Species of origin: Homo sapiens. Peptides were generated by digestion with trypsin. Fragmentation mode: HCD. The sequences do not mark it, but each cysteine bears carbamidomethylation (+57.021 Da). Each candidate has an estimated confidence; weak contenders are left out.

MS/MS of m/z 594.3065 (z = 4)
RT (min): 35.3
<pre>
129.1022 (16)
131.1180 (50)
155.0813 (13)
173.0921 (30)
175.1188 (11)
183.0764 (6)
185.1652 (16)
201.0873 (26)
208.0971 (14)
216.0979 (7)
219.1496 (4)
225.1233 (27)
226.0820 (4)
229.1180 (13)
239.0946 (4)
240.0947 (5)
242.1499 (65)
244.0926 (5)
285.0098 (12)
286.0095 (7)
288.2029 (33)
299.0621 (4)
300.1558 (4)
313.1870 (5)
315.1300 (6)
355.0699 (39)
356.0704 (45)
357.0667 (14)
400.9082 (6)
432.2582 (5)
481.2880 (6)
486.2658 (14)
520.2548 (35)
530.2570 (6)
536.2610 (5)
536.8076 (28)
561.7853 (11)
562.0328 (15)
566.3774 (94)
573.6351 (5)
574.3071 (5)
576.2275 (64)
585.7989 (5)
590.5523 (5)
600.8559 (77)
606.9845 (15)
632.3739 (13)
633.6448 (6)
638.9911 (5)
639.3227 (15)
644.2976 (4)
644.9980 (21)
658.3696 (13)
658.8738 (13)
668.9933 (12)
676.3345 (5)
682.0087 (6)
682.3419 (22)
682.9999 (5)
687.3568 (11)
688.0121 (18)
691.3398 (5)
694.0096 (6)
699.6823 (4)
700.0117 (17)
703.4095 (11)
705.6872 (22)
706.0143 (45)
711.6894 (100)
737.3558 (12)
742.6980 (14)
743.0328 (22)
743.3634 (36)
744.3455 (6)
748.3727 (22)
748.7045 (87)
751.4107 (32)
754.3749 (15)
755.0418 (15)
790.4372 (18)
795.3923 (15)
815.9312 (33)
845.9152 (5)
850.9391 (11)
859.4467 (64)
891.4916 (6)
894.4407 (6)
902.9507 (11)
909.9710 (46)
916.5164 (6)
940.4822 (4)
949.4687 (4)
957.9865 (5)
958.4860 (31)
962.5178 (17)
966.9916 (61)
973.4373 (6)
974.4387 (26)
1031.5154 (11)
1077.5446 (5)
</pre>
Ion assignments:
m/z 432.2582: y3 +REK
m/z 916.5164: y7
m/z 536.8076: y8++ +R
m/z 600.8559: y9++ +K
m/z 400.9082: y9+++
m/z 658.3696: y10++ +D
m/z 751.4107: y11++ +W
m/z 815.9312: y12++ +E
m/z 859.4467: y13++ +S
m/z 909.9710: y14++ +T
m/z 606.9845: y14+++
m/z 966.9916: y15++ +N
m/z 644.9980: y15+++
m/z 1031.5154: y16++ +E
m/z 688.0121: y16+++
m/z 711.6894: y17+++ +A
m/z 754.3749: y18+++ +Q
m/z 242.1499: b2 +LQ
m/z 313.1870: b3 +A
m/z 744.3455: b7
m/z 743.3634: b18+++
m/z 129.1022: y1-H2O
m/z 850.9391: y13-NH3++
m/z 957.9865: y15-H2O++
m/z 958.4860: y15-NH3++
m/z 225.1233: b2-NH3
m/z 315.1300: internal AEN
m/z 658.8738: y10++ M+1
Candidate: LQAENTSEWDKREILEREK (confidence 99%)
Elemental formula: C101H164N30O36
Theoretical neutral mass: 2373.1925 Da
Mass error: +1.9 ppm
Share of listed intensity explained: 40%
Protein match: Coiled-coil domain-containing protein 102B (CCDC102B, Q68D86)
Residues whose order the peaks leave open: E13-E16, R17-E18